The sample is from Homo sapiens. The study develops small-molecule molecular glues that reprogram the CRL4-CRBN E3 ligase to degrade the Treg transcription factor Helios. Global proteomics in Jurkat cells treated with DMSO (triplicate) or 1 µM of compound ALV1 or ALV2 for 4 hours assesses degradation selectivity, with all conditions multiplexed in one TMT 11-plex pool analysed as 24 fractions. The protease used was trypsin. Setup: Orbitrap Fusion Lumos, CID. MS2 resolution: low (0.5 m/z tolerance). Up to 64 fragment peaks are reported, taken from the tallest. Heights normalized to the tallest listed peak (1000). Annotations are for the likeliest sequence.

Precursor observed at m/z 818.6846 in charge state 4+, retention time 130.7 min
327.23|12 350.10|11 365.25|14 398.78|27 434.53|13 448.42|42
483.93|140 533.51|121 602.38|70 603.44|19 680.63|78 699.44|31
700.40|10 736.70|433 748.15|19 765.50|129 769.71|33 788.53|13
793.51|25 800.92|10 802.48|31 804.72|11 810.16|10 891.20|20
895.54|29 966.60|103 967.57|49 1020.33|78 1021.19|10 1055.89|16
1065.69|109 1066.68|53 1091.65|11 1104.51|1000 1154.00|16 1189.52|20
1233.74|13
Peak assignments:
398.78	b5++
448.42	b6++
483.93	b7++
533.51	b8++ or y15-NH3+++
602.38	b3
603.44	b3 isotope
680.63	y19+++
699.44	b4
700.40	b4 isotope
736.70	y21+++
769.71	y22+++
891.20	y26+++
895.54	b6
966.60	b7
967.57	b7 isotope
1020.33	y19++
1065.69	b8
1066.68	b8 isotope
1104.51	y21++
1189.52	y23++
1233.74	b10
Candidate: [TMT6plex]-WGEPPVAVPAPQQADGNPDVPPPRPLQGR
Reliability: 0.90
PTMs: a TMT 6/10/11-plex tag on the N-terminus
Calculated mass: 3270.7101 Da
Cleavages seen: 7 of 28
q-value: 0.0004
Protein: Chromodomain-helicase-DNA-binding protein 3 (CHD3, Q12873)
Location: 517-545
Measured neutral mass: 3270.709 Da